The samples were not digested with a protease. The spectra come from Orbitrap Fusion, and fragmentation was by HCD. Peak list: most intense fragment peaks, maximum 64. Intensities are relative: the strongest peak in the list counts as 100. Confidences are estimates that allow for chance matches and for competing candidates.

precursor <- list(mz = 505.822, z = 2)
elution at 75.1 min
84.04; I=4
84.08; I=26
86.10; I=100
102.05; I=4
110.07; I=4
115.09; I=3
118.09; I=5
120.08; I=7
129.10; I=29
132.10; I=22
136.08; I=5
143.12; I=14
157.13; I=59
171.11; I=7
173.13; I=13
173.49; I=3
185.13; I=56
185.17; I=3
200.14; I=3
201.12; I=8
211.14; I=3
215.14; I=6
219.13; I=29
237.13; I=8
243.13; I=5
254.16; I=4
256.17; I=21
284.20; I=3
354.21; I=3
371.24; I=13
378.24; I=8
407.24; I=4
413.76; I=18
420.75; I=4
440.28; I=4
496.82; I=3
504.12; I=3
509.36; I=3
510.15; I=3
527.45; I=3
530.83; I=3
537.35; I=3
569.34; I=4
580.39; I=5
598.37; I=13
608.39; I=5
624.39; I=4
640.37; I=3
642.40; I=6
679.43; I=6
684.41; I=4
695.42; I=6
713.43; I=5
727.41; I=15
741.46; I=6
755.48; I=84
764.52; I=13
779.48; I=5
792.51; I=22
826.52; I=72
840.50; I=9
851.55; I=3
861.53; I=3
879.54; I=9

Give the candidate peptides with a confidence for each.
ALAPRLGISL
Estimated confidence: 99%

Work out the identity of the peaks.
y1: 132.10
y2: 219.13
y7: 755.48
y7^2: 378.24
y8: 826.52
y8^2: 413.76
b2: 185.13
b3: 256.17
b7: 679.43
b8: 792.51
b9: 879.54
b9^2: 440.28
y2-H2O: 201.12
b9-H2O: 861.53
a2: 157.13
a8: 764.52
a9: 851.55
prec-H2O^2: 496.82
PR internal: 254.16
PRLGI internal: 537.35
PRLGIS internal: 624.39
Imm-L/I: 86.10
Probable second peptide in the scan: GLLENIPRV, charge 2, m/z 505.80; its peaks: y1 118.09, b2 171.11, b3 284.20, y3 371.24, y5 598.37, b6 640.37, y6 727.41, y7 840.50